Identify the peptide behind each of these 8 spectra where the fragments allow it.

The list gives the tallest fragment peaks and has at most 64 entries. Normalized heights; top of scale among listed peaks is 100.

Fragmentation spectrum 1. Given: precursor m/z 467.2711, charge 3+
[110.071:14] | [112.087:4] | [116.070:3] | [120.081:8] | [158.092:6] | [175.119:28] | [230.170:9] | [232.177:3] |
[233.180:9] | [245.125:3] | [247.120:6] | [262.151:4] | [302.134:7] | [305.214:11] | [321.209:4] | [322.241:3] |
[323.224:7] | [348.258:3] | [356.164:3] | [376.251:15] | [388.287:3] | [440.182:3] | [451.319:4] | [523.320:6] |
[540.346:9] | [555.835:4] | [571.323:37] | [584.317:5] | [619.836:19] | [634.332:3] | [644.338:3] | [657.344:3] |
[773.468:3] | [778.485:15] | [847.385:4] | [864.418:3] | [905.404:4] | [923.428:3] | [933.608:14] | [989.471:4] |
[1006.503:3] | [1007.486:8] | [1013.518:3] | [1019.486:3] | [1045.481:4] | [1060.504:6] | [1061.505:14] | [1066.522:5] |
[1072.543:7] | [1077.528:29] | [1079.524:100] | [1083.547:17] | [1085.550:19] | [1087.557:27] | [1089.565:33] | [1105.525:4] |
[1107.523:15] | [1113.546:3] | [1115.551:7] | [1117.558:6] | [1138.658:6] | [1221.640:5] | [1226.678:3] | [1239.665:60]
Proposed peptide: none found

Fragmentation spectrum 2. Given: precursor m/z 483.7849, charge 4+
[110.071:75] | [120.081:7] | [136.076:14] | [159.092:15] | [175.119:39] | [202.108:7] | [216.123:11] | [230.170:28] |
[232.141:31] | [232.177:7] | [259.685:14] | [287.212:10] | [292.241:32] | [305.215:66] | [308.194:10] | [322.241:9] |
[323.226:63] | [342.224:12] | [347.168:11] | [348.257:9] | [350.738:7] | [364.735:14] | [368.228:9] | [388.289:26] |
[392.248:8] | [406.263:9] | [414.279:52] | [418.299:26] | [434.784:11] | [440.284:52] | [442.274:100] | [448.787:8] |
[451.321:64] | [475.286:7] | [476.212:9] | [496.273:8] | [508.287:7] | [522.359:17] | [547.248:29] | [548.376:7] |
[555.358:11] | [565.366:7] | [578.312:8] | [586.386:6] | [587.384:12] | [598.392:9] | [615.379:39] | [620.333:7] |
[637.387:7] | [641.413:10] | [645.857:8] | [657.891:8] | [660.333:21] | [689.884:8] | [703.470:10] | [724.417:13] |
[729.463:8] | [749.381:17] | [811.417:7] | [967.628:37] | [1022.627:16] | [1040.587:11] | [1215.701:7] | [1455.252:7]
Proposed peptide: unknown

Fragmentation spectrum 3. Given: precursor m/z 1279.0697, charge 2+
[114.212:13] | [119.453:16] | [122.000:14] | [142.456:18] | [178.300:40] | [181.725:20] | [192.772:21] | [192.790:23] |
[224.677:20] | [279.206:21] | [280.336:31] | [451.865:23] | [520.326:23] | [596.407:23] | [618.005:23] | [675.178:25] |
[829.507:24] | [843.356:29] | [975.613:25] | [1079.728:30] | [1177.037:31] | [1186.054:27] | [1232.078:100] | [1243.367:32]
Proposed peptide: not identified

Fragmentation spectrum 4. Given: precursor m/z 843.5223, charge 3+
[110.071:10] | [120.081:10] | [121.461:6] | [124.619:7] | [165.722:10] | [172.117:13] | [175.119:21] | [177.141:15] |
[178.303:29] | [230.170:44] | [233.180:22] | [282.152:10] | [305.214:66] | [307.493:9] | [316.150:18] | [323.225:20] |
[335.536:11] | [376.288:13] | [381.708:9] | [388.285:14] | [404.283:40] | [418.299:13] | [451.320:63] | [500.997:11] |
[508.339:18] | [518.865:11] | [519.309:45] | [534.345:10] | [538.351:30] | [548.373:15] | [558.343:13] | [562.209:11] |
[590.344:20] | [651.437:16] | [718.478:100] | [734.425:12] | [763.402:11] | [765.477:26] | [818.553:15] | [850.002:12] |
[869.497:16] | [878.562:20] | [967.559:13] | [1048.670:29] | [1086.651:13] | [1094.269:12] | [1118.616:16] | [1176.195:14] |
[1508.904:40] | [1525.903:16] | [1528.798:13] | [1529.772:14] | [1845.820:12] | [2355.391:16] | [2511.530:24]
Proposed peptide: not identified

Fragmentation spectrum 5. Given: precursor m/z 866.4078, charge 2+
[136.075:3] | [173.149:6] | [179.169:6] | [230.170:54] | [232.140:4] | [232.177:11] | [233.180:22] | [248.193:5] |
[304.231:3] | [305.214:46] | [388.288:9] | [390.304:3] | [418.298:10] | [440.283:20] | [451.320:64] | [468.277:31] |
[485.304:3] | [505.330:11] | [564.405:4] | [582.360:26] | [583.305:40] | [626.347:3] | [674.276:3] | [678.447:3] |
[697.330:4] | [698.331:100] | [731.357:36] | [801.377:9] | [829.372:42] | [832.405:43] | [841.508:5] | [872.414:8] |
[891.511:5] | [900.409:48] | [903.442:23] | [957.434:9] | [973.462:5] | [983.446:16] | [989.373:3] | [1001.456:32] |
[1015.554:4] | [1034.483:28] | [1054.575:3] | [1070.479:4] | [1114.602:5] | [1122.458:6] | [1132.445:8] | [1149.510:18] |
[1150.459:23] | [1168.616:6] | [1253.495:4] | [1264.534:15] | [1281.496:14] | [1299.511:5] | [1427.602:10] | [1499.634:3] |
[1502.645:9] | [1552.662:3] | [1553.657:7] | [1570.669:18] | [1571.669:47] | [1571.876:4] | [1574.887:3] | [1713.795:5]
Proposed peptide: [+304.2071]-YDDMATC[+45.9877]MK[+304.2071]
Estimated probability: 90%
Protein's organism: Mus musculus
Fragment matches: immonium Y at 136.075, tag ion at 305.214, a1 at 440.283, y1 at 451.320, b1 at 468.277, y2 at 582.360, b2 at 583.305, b3 at 698.331, y3 at 731.357, a4 at 801.377, b4 at 829.372, y4 at 832.405, a5 at 872.414, b5 at 900.409, y5 at 903.442, a6 at 973.462, b6-H2O at 983.446, b6 at 1001.456, y6 at 1034.483, a7 at 1122.458, b7-H2O at 1132.445, y7 at 1149.510, b7 at 1150.459, a8 at 1253.495, y8 at 1264.534, b8 at 1281.496

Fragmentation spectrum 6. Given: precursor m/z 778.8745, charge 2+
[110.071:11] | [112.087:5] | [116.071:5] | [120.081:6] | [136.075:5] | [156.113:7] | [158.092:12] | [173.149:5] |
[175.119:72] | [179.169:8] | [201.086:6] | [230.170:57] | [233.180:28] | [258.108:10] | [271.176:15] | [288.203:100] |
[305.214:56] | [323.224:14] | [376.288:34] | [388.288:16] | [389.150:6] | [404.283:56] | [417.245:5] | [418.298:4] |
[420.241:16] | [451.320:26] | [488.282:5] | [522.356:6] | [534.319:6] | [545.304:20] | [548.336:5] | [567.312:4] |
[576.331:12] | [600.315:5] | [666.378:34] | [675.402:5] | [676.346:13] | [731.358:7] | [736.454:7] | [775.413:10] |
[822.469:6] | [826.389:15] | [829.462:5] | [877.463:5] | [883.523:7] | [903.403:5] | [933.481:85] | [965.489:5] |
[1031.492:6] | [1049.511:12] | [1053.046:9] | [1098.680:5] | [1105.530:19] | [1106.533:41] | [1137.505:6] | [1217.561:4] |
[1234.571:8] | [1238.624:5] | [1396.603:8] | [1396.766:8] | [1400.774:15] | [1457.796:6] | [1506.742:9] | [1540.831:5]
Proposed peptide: [+304.2071]-DFSGDMC[+45.9877]K[+304.2071]
Estimated probability: 90%
Protein's organism: Mus musculus
Fragment matches: immonium F at 120.081, tag ion at 305.214, b1 at 420.241, y1 at 451.320, b2 at 567.312, y2 at 600.315, y3 at 731.358, b5 at 826.389, y5 at 903.403, y7 at 1137.505

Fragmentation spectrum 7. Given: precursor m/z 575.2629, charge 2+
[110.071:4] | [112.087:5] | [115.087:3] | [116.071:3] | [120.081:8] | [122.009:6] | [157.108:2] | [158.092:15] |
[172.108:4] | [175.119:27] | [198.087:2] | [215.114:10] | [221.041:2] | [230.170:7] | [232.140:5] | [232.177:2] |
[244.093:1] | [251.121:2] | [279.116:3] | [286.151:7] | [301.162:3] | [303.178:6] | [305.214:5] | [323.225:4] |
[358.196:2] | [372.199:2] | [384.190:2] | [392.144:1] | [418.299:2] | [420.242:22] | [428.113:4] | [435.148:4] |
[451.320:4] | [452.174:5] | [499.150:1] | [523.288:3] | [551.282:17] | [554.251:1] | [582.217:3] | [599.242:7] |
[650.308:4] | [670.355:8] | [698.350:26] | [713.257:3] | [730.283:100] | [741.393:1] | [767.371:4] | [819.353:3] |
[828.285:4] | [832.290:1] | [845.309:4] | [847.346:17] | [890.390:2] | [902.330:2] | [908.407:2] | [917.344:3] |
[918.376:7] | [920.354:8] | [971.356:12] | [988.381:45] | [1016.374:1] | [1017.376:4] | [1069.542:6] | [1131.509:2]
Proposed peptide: [+304.2071]-DMFC[+45.9877]AGR
Estimated probability: 90%
Protein's organism: Mus musculus
Fragment matches: immonium R-NH3 at 112.087, immonium F at 120.081, y1-H2O at 157.108, y1-NH3 at 158.092, y1 at 175.119, y2-NH3 at 215.114, C[+45.9877]A internal at 221.041, y2 at 232.140, MF-CO internal at 251.121, MF internal at 279.116, y3-NH3 at 286.151, y3 at 303.178, tag ion at 305.214, b1 at 420.242, MFC[+45.9877] internal at 428.113, y4-NH3 at 435.148, y4 at 452.174, MFC[+45.9877]A internal at 499.150, a2 at 523.288, b2 at 551.282, y5-NH3 at 582.217, y5 at 599.242, a3 at 670.355, b3 at 698.350, y6-NH3 at 713.257, y6 at 730.283, a4 at 819.353, b4 at 847.346, a5 at 890.390, b5 at 918.376

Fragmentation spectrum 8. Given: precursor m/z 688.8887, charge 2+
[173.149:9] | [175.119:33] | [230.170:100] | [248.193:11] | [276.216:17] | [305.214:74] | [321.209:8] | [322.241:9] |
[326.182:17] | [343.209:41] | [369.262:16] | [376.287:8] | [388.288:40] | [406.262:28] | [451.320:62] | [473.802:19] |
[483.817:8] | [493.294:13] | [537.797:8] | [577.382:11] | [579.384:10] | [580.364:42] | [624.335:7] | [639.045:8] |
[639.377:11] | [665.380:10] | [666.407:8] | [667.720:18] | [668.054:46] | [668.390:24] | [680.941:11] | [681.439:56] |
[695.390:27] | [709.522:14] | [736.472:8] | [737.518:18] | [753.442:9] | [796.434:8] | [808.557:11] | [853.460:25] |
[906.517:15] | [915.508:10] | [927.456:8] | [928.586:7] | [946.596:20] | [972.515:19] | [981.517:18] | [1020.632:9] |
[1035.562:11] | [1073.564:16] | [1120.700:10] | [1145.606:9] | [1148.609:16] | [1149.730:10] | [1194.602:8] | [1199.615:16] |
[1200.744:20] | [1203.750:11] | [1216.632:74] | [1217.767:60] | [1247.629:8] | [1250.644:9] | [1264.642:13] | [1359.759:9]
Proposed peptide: [+304.2071]-TSMSSQK[+304.2071]
Estimated probability: 90%
Precursor error: +0.1 ppm; Cleavages seen: 6 of 6; Protein's organism: Mus musculus
Fragment matches: tag ion at 305.214, b1 at 406.262, y1 at 451.320, b2 at 493.294, y2 at 579.384, b3 at 624.335, y3 at 666.407, y4 at 753.442

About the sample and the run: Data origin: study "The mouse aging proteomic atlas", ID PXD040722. Source organism: Mus musculus. The peptides come from proteins digested with trypsin. Acquisition instrument: Orbitrap Fusion Lumos.